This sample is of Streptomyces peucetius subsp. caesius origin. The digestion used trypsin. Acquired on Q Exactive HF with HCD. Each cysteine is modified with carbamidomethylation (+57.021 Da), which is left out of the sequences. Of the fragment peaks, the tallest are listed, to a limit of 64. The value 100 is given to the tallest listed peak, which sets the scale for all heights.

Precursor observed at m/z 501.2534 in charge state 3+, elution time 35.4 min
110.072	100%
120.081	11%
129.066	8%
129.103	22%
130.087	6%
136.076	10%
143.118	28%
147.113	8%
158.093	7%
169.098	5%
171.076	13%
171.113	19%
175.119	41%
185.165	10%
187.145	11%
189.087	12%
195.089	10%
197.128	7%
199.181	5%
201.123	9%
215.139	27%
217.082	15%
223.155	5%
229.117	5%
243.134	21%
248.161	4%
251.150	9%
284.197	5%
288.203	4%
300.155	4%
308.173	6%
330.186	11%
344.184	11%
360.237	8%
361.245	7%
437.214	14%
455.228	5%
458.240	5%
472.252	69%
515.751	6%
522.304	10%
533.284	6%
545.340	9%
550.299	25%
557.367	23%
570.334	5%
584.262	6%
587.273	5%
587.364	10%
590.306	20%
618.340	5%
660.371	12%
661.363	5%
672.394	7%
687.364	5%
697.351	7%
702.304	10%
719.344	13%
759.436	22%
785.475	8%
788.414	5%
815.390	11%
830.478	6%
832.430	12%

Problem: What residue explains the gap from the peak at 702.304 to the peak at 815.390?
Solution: The match is leucine or isoleucine (L/I): gap 113.086, residue mass 113.084.

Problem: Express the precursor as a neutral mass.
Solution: 1500.738 Da, obtained as 3 × (m/z − 1.00728).

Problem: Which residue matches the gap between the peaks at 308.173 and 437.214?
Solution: gap=129.041; residue=glutamate (E); residue mass=129.043

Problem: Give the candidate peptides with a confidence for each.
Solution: HGIELHLDDPAER (prob. 0.99)

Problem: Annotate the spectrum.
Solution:
- y1 +R, 175.119
- y4 +PAE, 472.252
- y5 +D, 587.273
- y6 +D, 702.304
- y7 +L, 815.390
- b2 +HG, 195.089
- b3 +I, 308.173
- b4 +E, 437.214
- b5 +L, 550.299
- b6 +H, 687.364
- b6(2+), 344.184
- b8(2+) +LD, 458.240
- b9(2+) +D, 515.751
- y1-NH3, 158.093
- y4-NH3, 455.228
- a5, 522.304
- int GIE, 300.155
- Imm-H, 110.072

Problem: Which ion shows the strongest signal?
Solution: Peak at m/z 110.072, assigned Imm-H: the immonium ion of histidine.

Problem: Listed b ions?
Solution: b2, b3, b4, b5, b6, b8 and b9.

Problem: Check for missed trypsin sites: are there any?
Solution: None were missed.

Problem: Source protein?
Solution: assimilatory sulfite reductase (ferredoxin) (nirB, A0ABY6IL03), residues 76 to 88.